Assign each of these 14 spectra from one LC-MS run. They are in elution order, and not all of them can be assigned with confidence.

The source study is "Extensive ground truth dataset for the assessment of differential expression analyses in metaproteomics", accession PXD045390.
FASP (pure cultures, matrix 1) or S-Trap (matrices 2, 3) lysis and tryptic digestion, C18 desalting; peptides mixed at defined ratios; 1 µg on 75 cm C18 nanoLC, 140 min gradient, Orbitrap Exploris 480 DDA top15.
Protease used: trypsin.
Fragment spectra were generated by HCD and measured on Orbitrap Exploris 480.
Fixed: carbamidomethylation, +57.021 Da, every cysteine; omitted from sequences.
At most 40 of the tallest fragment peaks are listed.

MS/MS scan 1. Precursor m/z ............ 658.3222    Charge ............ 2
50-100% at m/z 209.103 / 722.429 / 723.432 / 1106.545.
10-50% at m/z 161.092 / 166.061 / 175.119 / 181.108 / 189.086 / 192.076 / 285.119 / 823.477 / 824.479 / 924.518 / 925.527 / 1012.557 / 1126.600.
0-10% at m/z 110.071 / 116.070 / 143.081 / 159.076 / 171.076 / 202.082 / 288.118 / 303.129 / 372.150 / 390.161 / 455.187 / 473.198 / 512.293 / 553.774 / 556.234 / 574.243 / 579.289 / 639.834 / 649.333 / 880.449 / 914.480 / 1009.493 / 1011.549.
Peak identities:
175.119 → y1+ +R
579.289 → y5+
880.449 → y8+ +TSI
1009.493 → y9+ +E
1106.545 → y10+ +P
553.774 → y10++
209.103 → b2+ +AH
181.108 → a2+
110.071 → imm. H
Peptide: AHPETSIGSYPR isolated at M+1, 0.80
Measured neutral mass: 1314.630 Da (M+1 peak)

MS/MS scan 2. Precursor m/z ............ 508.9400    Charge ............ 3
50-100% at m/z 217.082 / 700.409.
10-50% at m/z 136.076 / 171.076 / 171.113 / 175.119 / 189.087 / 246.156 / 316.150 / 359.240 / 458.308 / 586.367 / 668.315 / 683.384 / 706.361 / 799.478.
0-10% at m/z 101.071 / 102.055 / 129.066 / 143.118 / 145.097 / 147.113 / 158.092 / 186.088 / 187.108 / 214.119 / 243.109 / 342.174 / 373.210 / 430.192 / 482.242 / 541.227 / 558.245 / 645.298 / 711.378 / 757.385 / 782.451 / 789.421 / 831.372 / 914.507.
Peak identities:
147.113 → y1+ +K
373.210 → y3+ +PE
187.108 → y3++
706.361 → y14++
171.113 → b2+ +LG
683.384 → b8+
668.315 → y6-H2O+
143.118 → a2+
102.055 → imm. E
Peptide: LGGN[+0.9840]GAVLREPSPEK, 0.25
Measured neutral mass: 1523.798 Da

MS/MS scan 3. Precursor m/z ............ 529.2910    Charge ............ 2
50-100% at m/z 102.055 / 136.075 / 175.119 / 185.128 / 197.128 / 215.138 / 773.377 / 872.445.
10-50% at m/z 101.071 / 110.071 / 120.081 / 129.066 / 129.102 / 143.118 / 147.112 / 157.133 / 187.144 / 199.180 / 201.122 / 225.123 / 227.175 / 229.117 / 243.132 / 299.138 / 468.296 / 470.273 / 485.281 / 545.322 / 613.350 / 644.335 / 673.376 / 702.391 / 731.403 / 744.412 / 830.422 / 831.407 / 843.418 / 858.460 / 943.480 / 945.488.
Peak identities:
175.119 → y1+ +R
644.335 → y6+
773.377 → y7+ +E
872.445 → y8+ +V
943.480 → y9+ +A
185.128 → b2+ +LA
157.133 → a2+
102.055 → imm. E
Peptide: LAVEDPVTGR isolated at M+1, 0.99
PTMs: none; Formula: C45H77N13O16; Matched intensity: 30%; Measured neutral mass: 1056.567 Da (M+1 peak)

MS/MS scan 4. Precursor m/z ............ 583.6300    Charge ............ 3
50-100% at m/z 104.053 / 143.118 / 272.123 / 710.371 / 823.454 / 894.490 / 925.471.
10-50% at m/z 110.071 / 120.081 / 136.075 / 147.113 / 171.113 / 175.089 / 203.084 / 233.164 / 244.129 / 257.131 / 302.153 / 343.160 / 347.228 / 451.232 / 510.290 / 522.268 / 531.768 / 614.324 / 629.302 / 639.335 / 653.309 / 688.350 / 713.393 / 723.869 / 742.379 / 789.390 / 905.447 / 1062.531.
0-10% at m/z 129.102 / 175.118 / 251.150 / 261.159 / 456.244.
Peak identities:
175.118 → y1+ +R
614.324 → y6+
713.393 → y7+ +V
925.471 → y9+ +PD
1062.531 → y10+ +H
531.768 → y10++
688.350 → y13++ +AEI
723.869 → y14++ +A
789.390 → y15++ +M
171.113 → b2+ +GL
302.153 → b3+ +M
143.118 → a2+
175.089 → MA-CO internal
203.084 → MA internal
251.150 → IH internal
272.123 → AAE internal
343.160 → SPAS internal
451.232 → AEIH internal
104.053 → imm. M
110.071 → imm. H
Peptide: GLMAAEIHPDVPSPASR isolated at M+1, 0.99
PTMs: none; Formula: C75H122N22O24S; Matched intensity: 57%; Measured neutral mass: 1747.868 Da (M+1 peak)

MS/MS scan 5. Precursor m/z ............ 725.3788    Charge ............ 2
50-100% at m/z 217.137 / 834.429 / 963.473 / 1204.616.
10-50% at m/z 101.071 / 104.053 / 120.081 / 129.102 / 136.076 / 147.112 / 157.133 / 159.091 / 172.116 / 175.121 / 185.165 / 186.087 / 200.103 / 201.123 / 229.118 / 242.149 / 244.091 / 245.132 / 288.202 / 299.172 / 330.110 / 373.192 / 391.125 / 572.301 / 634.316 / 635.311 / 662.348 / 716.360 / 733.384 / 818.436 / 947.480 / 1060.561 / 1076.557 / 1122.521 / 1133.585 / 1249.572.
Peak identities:
175.121 → y1+ +R
288.202 → y2+ +I
634.316 → y6+
733.384 → y7+ +V
834.429 → y8+ +T
963.473 → y9+ +E
1076.557 → y10+ +L
1133.585 → y11+ +G
1204.616 → y12+ +A
245.132 → b2+ +MI
373.192 → b4+ +AG
716.360 → b7+ +LET
217.137 → a2+
201.123 → TV internal
229.118 → DI internal
242.149 → IAG internal
104.053 → imm. M
Peptide: MIAGLETVSSGDIR isolated at M+1, 0.99
PTMs: none; Formula: C60H105N17O22S; Matched intensity: 57%; Measured neutral mass: 1448.743 Da (M+1 peak)

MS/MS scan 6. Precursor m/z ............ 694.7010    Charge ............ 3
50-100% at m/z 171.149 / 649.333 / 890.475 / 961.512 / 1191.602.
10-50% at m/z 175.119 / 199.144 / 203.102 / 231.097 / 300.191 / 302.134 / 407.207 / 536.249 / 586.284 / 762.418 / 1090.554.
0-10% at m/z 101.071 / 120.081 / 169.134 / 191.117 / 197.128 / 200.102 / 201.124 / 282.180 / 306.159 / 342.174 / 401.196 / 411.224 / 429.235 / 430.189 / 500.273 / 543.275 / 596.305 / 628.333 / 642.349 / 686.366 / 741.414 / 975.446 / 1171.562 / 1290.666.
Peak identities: no assignments
Peptide: none found
Measured neutral mass: 2081.081 Da

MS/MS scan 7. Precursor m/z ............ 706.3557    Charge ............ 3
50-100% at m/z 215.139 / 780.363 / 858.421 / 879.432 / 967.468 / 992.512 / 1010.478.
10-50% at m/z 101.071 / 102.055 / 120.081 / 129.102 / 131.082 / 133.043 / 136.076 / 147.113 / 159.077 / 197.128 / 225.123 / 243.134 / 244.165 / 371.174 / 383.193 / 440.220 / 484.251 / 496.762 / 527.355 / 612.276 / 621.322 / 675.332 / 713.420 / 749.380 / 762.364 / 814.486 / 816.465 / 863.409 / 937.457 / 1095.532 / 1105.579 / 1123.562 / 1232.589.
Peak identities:
967.468 → y8+
1095.532 → y9+ +Q
1232.589 → y10+ +H
858.421 → y14++
937.457 → y16++ +GT
243.134 → b2+ +EL
225.123 → b2-H2O+
383.193 → b4-H2O+
102.055 → a1+
215.139 → a2+
371.174 → PCL internal
621.322 → PCLIH internal
749.380 → PCLIHQ internal
101.071 → imm. Q
133.043 → imm. C(cam)
136.076 → imm. Y
Peptide: ELGTPCLIHQPSYSMLNR isolated at M+1, 0.90
PTMs: only the fixed ones; Formula: C91H146N26O28S2; Matched intensity: 40%; Measured neutral mass: 2116.045 Da (M+1 peak)

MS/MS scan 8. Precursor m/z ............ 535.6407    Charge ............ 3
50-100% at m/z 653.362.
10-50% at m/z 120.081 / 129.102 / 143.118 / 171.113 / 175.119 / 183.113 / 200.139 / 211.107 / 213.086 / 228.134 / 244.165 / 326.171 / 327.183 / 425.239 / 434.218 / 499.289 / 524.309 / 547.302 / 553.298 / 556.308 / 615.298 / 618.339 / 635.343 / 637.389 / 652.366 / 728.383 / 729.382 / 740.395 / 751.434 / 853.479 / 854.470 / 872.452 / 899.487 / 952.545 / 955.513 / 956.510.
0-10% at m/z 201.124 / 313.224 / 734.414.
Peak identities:
244.165 → y2+ +PK
499.289 → y5+ +PGT
556.308 → y6+ +G
653.362 → y7+ +P
327.183 → y7++
740.395 → y8+ +S
853.479 → y9+ +L
952.545 → y10+ +V
228.134 → b2+ +LN
553.298 → b5+ +PDL
652.366 → b6+ +V
751.434 → b7+ +V
129.102 → y1-H2O+
211.107 → b2-NH3+
635.343 → b6-NH3+
734.414 → b7-NH3+
200.139 → a2+
183.113 → LS-H2O internal
201.124 → LS internal
213.086 → PD internal
326.171 → PDL internal
425.239 → PDLV internal
524.309 → PDLVV internal
637.389 → PDLVVL internal
Peptide: LNPDLVVLSPGPGTPK isolated at M+1, 0.99
PTMs: none; Formula: C73H122N18O22; Matched intensity: 68%; Measured neutral mass: 1603.900 Da (M+1 peak)

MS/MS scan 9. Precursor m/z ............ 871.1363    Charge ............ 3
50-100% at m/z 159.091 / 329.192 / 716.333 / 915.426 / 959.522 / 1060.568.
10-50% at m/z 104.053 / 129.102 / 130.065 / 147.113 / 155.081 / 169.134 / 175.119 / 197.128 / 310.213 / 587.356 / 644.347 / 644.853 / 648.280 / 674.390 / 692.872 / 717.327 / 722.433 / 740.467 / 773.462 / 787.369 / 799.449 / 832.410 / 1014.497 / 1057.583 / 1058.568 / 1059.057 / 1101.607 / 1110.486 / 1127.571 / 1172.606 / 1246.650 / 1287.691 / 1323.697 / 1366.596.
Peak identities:
175.119 → y1+ +R
329.192 → y3+ +PG
716.333 → y7+
787.369 → y8+ +A
915.426 → y9+ +Q
1014.497 → y10+ +V
1127.571 → y11+ +I
1323.697 → y13+ +PV
1058.568 → y20++
155.081 → b2+ +GP
722.433 → b7+
1101.607 → b11+
1287.691 → b12+ +W
644.347 → b12++
692.872 → b13++ +P
169.134 → PV-CO internal
197.128 → PV internal
310.213 → PVI internal
159.091 → imm. W
644.853 → b12++ isotope
Peptide: GPLNIARPPQGWPVIVQAGQSDPGR isolated at M+1, 0.99
PTMs: none; Formula: C116H184N36O33; Matched intensity: 59%; Measured neutral mass: 2610.387 Da (M+1 peak)

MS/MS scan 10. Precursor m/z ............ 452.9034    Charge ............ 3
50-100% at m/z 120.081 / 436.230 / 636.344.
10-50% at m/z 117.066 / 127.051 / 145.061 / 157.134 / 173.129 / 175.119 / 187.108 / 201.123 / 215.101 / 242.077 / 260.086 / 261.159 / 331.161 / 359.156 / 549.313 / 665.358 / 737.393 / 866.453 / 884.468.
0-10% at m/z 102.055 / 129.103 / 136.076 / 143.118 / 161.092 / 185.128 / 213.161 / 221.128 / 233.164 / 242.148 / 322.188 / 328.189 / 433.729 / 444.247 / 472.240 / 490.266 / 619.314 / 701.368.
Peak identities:
175.119 → y1+ +R
322.188 → y2+ +F
436.230 → y3+ +N
549.313 → y4+ +I
636.344 → y5+ +S
737.393 → y6+ +T
884.468 → y7+ +F
145.061 → b2+ +GS
260.086 → b3+ +D
359.156 → b4+ +V
472.240 → b5+ +I
619.314 → b6+ +F
866.453 → y7-H2O+
433.729 → y7-H2O++
490.266 → y8-H2O++
127.051 → b2-H2O+
242.077 → b3-H2O+
117.066 → a2+
331.161 → a4+
444.247 → a5+
173.129 → SI-CO internal
187.108 → DV-CO internal
201.123 → SI internal
213.161 → VI internal
215.101 → DV internal
233.164 → IF-CO internal
261.159 → IF internal
328.189 → DVI internal
120.081 → imm. F
Peptide: GSDVIFTSINFR isolated at M+1, 0.99
PTMs: none; Formula: C61H94N16O19; Matched intensity: 89%; Measured neutral mass: 1355.688 Da (M+1 peak)

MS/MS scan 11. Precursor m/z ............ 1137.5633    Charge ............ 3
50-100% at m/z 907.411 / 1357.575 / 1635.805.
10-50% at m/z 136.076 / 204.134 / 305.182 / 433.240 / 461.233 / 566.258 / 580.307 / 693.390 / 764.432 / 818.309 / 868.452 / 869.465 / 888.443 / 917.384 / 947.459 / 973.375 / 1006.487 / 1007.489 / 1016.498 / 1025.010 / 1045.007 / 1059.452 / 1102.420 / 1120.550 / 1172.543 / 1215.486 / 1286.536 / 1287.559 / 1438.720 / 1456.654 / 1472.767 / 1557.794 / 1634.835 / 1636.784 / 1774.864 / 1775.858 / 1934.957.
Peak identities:
204.134 → y2+ +GK
907.411 → y8+
1006.487 → y9+ +V
1774.864 → y17+
947.459 → b8+
1634.835 → b15+
1007.489 → b19-NH3++
136.076 → imm. Y
1775.858 → y17+ isotope
Peptide: YVIDANRDPAGVSLYPGQNTTGLVPQTDFDGK isolated at M+2, 0.35 / YVIDANRDPAGVSLYPGQN[+0.9840]TTGLVPQTDFDGK isolated at M+1, 0.20
Measured neutral mass: 3409.668 Da (M+2 peak)

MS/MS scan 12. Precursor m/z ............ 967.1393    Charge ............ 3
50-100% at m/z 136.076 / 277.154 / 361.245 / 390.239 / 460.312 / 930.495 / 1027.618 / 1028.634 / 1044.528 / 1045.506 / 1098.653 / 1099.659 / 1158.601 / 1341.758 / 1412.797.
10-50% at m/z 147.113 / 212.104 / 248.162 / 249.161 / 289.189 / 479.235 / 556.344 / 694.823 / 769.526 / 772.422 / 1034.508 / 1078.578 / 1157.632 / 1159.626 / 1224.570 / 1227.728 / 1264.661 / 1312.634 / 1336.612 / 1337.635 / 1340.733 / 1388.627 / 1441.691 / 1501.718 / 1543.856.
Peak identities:
147.113 → y1+ +K
289.189 → y3+ +AA
556.344 → y6+ +PAV
772.422 → y8+ +DT
930.495 → y10+ +GT
1045.506 → y11+ +N[+0.9840]
1158.601 → y12+ +I
1224.570 → b11-NH3+
Peptide: GTPNLENETWVESANVIN[+0.9840]GTDTPAVAAK, 0.60 / GTPNLENETWVESANVINGTDTPAVAAK isolated at M+1, 0.05
Measured neutral mass: 2898.396 Da

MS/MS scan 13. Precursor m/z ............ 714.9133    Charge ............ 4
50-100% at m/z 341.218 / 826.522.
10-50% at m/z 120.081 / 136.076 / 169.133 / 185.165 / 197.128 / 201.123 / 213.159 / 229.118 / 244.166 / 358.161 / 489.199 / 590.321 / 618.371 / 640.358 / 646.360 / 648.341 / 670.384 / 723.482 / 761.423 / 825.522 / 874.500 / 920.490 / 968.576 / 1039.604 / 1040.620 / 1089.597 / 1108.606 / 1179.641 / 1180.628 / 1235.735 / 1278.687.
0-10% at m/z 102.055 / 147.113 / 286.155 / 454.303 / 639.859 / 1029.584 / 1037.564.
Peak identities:
147.113 → y1+ +K
244.166 → y2+ +P
341.218 → y3+ +P
454.303 → y4+ +I
723.482 → y7+ +GVL
968.576 → y10+ +GST
1039.604 → y11+ +A
1235.735 → y13+ +PV
618.371 → y13++
213.159 → b2+ +IV
1037.564 → b10+
1108.606 → b11+ +A
1179.641 → b12+ +A
590.321 → b12++
1278.687 → b13+ +V
639.859 → b13++
920.490 → b9-H2O+
185.165 → a2+
169.133 → PV-CO internal
197.128 → PV internal
201.123 → VT internal
229.118 → VE internal
102.055 → imm. E
640.358 → b13++ isotope
Peptide: IVTLHDASTVAAVIVEPVAGSTGVLIPPK isolated at M+2, 0.90
PTMs: none; Formula: C130H220N32O39; Matched intensity: 58%; Measured neutral mass: 2855.624 Da (M+2 peak)

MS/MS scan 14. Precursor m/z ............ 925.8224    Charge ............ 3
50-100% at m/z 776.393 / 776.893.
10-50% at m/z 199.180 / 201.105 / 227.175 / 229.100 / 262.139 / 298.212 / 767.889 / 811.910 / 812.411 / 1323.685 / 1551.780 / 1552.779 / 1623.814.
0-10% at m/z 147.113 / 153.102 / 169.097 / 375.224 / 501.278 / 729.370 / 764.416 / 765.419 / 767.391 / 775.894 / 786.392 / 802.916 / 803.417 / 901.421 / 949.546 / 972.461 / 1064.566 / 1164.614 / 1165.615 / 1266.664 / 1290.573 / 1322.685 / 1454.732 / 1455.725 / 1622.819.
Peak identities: no assignments
Peptide: no confident match
Measured neutral mass: 2774.445 Da